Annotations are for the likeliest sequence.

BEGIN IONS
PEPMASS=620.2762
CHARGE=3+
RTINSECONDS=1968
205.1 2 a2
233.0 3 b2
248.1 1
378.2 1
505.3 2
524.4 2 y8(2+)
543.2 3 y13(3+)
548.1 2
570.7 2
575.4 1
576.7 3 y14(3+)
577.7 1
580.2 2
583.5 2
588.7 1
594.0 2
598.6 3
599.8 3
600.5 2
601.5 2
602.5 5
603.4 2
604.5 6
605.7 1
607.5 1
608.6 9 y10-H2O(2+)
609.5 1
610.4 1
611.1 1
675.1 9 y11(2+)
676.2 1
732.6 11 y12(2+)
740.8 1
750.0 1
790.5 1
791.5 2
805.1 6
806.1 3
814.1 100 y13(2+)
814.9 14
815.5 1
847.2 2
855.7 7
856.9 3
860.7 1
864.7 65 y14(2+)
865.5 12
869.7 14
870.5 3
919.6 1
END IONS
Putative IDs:
1. MTYDDGEKEEYHLTK	high, 99%
Mods: none; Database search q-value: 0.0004; Species: Butyrivibrio fibrisolvens; Neutral mass: 1857.807 Da

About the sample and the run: Peptides were produced with trypsin as the protease. Dissociation method: CID. MS2 resolution: low (0.5 m/z tolerance).